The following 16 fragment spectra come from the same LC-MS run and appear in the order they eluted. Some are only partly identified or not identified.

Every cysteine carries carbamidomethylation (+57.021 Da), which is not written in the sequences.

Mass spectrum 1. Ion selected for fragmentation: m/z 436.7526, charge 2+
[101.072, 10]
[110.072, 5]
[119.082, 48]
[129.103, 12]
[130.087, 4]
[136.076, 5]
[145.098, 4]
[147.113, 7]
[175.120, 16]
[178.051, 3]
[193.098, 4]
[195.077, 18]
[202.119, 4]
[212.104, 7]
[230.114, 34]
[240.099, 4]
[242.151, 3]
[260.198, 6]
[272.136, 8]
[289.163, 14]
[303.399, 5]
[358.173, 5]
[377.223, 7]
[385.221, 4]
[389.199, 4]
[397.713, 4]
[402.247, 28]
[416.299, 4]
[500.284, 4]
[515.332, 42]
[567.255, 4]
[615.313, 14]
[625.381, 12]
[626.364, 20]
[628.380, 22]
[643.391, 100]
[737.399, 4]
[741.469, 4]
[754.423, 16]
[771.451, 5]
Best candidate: TQQLLNR, 99%
Assigned peaks: imm. Q (101.072), y1 (175.120), a2 (202.119), b2-H2O (212.104), b2 (230.114), int QL (242.151), y2-NH3 (272.136), y2 (289.163), b3 (358.173), y3-NH3 (385.221), y3 (402.247), y4 (515.332), y5-NH3 (626.364), y5 (643.391), y6-NH3 (754.423), y6 (771.451)

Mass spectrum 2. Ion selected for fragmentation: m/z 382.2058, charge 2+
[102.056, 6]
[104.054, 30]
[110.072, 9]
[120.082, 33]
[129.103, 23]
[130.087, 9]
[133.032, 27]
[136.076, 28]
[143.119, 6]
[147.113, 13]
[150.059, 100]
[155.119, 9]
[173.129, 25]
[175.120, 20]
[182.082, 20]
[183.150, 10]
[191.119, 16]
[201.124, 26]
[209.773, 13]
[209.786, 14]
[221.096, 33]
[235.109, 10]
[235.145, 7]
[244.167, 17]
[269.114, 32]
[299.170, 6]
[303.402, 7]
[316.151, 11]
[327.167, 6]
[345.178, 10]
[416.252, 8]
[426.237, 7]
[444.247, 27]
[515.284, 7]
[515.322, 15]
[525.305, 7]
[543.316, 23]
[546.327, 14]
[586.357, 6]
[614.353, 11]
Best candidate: KTDVVAM, 95%
Assigned peaks: imm. M (104.054), y1 (150.059), y2 (221.096), b6-NH3 2+ (299.170), int TDV (316.151), b3-H2O (327.167), b3 (345.178), a4 (416.252), b4-H2O (426.237), b4 (444.247), a5 (515.322), b5-H2O (525.305), b5 (543.316), a6 (586.357), b6 (614.353)

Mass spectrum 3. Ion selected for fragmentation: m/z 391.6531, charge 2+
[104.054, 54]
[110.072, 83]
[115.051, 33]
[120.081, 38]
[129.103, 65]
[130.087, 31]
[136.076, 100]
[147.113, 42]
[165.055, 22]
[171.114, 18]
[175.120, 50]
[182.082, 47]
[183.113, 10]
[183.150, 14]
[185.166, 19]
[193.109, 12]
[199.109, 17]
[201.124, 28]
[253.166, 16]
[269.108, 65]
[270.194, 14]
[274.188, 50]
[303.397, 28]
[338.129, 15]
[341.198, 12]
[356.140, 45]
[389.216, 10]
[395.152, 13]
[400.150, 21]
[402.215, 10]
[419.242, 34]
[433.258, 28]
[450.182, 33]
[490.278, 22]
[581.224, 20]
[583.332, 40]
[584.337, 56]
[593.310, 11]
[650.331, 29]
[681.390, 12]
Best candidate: GGSMHMY, 60%
Assigned peaks: imm. M (104.054), imm. H (110.072), b2 (115.051), imm. Y (136.076), y1 (182.082), int SMH-H2O (338.129), int SMH (356.140), int MHM (400.150), y3 (450.182), y4 (581.224)

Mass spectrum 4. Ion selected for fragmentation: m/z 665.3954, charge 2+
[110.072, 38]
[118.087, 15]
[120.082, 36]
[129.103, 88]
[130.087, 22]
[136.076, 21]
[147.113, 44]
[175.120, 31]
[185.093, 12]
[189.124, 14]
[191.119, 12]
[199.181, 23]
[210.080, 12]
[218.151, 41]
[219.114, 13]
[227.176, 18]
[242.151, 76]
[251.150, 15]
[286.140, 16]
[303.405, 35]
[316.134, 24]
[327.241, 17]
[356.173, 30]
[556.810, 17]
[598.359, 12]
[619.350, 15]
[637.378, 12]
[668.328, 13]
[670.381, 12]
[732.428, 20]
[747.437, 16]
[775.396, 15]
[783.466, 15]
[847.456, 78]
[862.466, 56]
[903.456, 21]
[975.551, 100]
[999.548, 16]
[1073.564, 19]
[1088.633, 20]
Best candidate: AGIIKDISNSIAK, 99%
Assigned peaks: y1-H2O (129.103), y1-NH3 (130.087), y1 (147.113), int II-CO (199.181), y2 (218.151), int II (227.176), b3 (242.151), b6 (598.359), y7 (732.428), y8 (847.456), y9 (975.551), b10 (999.548), y10 (1088.633)

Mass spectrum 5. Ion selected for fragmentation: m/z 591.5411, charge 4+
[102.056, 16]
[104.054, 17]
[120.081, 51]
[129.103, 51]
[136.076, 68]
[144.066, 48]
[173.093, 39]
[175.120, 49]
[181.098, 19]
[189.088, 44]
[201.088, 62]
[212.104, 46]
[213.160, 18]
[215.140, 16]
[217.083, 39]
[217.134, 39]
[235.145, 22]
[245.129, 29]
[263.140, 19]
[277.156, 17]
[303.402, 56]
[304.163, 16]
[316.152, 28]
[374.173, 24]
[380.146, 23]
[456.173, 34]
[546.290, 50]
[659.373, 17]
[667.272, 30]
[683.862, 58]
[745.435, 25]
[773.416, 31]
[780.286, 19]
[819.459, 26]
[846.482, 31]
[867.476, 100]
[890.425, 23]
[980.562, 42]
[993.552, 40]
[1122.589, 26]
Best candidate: DTPEDNPNIPFEFTAENKKR picked at isotope +1, 85%
Assigned peaks: imm. E (102.056), imm. F (120.081), y1 (175.120), a2 (189.088), b2 (217.083), int PFE (374.173), int PEDN (456.173), int PEDNPN (667.272), y11 2+ (683.862), y6 (745.435), y7 (846.482), y8 (993.552), y9 (1122.589)

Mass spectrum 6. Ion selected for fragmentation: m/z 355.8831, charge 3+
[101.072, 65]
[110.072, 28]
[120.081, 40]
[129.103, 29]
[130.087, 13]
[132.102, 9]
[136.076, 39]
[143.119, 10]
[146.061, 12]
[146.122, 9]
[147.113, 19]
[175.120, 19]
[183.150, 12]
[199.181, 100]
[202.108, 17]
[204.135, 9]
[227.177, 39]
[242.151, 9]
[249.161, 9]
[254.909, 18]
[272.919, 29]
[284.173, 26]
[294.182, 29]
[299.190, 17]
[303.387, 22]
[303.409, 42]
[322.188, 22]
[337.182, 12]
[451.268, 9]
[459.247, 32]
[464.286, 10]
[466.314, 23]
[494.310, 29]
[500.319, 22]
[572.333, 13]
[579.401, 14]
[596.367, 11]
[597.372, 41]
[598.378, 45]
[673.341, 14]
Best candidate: (+27.99)-RVPLIHFR, 45%
Assigned peaks: imm. H (110.072), imm. F (120.081), y1 (175.120), b2 (284.173), y2 (322.188), y3 (459.247), a4 (466.314), b4 (494.310), y4 (572.333)

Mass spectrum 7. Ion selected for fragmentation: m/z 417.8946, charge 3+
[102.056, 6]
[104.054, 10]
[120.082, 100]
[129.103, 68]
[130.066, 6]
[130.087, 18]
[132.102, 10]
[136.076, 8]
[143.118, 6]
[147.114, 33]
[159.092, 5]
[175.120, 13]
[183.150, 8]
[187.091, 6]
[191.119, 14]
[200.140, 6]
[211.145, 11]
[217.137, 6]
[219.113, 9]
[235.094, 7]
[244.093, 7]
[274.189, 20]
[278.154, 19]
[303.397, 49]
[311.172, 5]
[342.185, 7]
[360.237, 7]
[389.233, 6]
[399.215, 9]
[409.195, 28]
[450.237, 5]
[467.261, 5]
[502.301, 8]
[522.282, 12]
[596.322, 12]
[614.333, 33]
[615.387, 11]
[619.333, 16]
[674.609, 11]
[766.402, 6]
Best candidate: ENIKFPLMMK picked at isotope +1, 99%
Assigned peaks: a1 (102.056), imm. M (104.054), imm. F (120.082), y1-H2O (129.103), y1-NH3 (130.087), y1 (147.114), int PL-CO (183.150), int PL (211.145), b2 (244.093), y2 (278.154), int PLM (342.185), y3 (409.195), b4-H2O (467.261), y4 (522.282), b5-H2O (614.333), y5 (619.333), y6 (766.402)

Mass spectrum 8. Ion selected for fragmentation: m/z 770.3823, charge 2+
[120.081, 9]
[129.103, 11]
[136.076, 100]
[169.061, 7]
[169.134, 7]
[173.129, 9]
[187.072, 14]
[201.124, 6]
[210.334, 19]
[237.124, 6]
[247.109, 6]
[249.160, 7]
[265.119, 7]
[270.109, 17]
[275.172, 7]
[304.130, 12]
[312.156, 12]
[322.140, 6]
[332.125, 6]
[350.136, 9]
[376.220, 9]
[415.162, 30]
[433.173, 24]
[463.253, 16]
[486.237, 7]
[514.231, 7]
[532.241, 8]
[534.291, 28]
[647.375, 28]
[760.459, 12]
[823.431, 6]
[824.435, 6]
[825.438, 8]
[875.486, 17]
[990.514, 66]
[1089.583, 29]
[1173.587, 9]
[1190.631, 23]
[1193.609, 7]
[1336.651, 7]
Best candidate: EGYTVDDIIASTGAK, 99%
Assigned peaks: y1-H2O (129.103), imm. Y (136.076), b2-H2O (169.061), b2 (187.072), y2-NH3 (201.124), int YT-CO (237.124), int YT-H2O (247.109), int YT (265.119), y3 (275.172), a3 (322.140), b3-H2O (332.125), b3 (350.136), y4 (376.220), b4-H2O (433.173), y5 (463.253), b5-H2O (532.241), y6 (534.291), y7 (647.375), y8 (760.459), y9 (875.486), y10 (990.514), y11 (1089.583), y12 (1190.631)

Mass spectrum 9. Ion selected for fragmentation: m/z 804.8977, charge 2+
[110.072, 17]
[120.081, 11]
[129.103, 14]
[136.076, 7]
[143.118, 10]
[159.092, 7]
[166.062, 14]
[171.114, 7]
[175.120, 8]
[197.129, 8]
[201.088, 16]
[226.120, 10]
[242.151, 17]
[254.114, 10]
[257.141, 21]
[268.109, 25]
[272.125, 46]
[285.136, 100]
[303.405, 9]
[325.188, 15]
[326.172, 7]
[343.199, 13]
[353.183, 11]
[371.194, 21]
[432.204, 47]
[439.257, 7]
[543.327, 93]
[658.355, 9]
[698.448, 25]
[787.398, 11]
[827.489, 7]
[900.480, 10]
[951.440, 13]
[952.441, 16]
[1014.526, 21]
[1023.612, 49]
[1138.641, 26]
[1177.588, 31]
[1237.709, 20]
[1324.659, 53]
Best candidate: FHFYNLEDPASIR, 99%
Assigned peaks: imm. H (110.072), imm. F (120.081), imm. Y (136.076), y1 (175.120), a2 (257.141), b2 (285.136), b3 (432.204), y5 (543.327), y6 (658.355), y7 (787.398), y8 (900.480), b7 (951.440), b7 iso1 (952.441), y9 (1014.526), y10 (1177.588), y11 (1324.659)

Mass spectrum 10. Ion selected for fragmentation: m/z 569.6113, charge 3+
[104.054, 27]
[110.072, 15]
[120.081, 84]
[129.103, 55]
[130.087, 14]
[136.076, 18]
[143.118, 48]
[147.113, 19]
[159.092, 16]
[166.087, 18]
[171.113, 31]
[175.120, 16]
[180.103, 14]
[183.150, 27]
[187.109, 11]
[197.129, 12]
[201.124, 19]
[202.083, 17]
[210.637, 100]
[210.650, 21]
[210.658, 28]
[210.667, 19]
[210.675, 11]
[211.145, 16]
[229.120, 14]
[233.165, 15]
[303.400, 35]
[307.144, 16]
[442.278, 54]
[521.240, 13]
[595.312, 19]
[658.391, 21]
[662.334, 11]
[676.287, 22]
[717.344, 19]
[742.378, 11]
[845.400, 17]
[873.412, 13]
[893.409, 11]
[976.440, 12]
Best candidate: SNVTDLVMQCDPLGR picked at isotope +2, 90%
Assigned peaks: imm. M (104.054), y1 (175.120), b2 (202.083), y4 (442.278), y6 (717.344), y7 (845.400), y8 (976.440)

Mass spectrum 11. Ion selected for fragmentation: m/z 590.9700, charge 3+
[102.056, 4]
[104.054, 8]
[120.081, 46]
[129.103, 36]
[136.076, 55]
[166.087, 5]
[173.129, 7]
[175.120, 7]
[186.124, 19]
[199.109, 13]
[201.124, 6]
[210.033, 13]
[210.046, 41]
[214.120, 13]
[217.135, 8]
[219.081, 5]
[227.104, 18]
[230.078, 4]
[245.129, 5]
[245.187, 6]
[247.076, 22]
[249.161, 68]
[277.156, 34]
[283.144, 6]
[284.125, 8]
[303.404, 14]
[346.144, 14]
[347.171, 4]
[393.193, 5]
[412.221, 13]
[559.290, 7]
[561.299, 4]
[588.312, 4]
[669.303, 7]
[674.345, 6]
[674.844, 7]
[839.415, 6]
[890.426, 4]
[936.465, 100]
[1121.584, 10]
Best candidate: LYFPEGKPGLFEMSR, 99%
Assigned peaks: imm. E (102.056), imm. M (104.054), imm. F (120.081), imm. Y (136.076), y1 (175.120), int GK (186.124), int PE-CO (199.109), int MS (219.081), int PE (227.104), y2-NH3 (245.129), a2 (249.161), b2 (277.156), int PEG (284.125), y3 (393.193), int PEGK (412.221), y10 2+ (561.299), y5 (669.303), y12 2+ (674.345), y12 2+ iso1 (674.844), y7 (839.415), y8 (936.465), y10 (1121.584)

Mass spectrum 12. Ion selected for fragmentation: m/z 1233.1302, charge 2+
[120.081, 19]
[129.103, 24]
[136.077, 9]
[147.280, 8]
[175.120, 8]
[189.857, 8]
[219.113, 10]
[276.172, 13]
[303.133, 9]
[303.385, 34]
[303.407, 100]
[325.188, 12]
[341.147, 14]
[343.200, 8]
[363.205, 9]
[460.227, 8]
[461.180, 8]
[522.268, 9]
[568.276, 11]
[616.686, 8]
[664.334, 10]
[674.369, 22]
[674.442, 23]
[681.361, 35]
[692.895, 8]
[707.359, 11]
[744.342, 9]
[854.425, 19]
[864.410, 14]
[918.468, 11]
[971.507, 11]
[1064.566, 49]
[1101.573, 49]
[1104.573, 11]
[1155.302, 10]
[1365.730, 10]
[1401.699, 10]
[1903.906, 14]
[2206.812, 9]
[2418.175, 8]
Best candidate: FKSVVSYQCSTLPIFSGSTVEK picked at isotope +1, 90%
Assigned peaks: imm. F (120.081), y1-H2O (129.103), imm. Y (136.077), b2 (276.172), b3 (363.205), y13-H2O 2+ (674.369), y7 (707.359), y8 (854.425), y10 (1064.566), y13 (1365.730), y17 (1903.906)

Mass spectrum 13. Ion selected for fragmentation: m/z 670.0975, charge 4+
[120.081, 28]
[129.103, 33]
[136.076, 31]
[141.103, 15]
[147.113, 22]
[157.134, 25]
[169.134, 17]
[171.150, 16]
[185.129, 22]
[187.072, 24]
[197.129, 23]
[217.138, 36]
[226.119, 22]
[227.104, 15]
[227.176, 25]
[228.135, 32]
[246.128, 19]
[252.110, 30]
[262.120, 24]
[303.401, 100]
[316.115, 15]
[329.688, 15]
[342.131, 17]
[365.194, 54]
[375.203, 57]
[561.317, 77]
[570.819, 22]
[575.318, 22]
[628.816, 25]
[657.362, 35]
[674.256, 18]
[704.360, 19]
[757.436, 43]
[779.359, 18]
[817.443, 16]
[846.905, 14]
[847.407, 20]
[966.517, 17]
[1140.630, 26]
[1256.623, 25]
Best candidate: NHLPVPVINPEDYELEIEGGAKDK picked at isotope +1, 90%
Assigned peaks: y1-H2O (129.103), imm. Y (136.076), y1 (147.113), b2 (252.110), b6 2+ (329.688), int PED (342.131), b3 (365.194), b5 (561.317), y6 (575.318), y7 (704.360), b7 (757.436), y8 (817.443), y15 2+ (846.905), y15 2+ iso1 (847.407), b23-H2O 2+ (1256.623)

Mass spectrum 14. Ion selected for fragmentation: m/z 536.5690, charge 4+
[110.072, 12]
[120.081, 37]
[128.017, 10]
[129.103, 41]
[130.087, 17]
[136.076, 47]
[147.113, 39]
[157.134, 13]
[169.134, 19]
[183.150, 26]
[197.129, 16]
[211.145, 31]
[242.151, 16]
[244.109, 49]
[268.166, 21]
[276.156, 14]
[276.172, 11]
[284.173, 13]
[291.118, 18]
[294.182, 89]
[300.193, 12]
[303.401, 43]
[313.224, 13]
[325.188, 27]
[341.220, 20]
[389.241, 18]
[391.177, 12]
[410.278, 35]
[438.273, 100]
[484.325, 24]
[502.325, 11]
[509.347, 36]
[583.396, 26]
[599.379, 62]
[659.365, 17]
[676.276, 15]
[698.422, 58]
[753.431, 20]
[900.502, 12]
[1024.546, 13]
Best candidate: LRTLVDPNDKYLLPLIEK picked at isotope +3, 99%
Assigned peaks: y1-H2O (129.103), y1-NH3 (130.087), imm. Y (136.076), y1 (147.113), y2 (276.156), y5 2+ (300.193), y3 (389.241), b4 (484.325), y4 (502.325), b5 (583.396), y5 (599.379), b6 (698.422), b9 (1024.546)

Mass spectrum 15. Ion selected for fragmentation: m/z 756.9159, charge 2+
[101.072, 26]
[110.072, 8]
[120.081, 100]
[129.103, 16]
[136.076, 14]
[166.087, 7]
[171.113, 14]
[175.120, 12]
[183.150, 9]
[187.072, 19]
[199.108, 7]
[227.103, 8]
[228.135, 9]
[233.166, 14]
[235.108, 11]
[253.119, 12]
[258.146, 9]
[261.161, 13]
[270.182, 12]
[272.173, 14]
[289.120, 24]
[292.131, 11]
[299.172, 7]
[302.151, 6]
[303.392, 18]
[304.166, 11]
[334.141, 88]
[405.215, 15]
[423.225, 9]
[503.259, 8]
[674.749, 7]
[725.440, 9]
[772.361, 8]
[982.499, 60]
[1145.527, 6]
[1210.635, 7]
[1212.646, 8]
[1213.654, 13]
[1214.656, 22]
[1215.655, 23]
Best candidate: LGVFLPIGPDAEQR picked at isotope +1, 80%
Assigned peaks: imm. Q (101.072), imm. F (120.081), b2 (171.113), y1 (175.120), b3 (270.182), int GVF (304.166), y4 (503.259), y7 (772.361), y9 (982.499)

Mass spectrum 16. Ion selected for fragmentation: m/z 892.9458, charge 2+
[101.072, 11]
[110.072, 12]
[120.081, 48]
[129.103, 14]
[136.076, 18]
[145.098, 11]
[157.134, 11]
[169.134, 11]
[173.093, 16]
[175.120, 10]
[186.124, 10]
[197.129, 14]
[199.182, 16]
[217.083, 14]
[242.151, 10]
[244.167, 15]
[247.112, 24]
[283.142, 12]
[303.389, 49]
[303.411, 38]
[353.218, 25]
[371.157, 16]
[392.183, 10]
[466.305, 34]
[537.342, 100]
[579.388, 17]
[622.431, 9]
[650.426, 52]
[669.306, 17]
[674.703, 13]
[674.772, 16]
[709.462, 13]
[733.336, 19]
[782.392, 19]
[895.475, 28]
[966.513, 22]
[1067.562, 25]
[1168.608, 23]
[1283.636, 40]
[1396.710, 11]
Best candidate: TASELDTTALLSEMFR, 99%
Assigned peaks: imm. F (120.081), a2 (145.098), b2 (173.093), y1 (175.120), b4-H2O (371.157), y5 (669.306), y6 (782.392), y7 (895.475), y8 (966.513), y9 (1067.562), y10 (1168.608), y11 (1283.636), y12 (1396.710)

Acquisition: Organism of origin: Drosophila melanogaster. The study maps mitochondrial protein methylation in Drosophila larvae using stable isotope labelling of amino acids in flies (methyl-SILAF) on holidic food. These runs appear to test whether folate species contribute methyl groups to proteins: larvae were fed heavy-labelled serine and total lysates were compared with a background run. Proteins were cut into peptides with trypsin. Fragmented using HCD.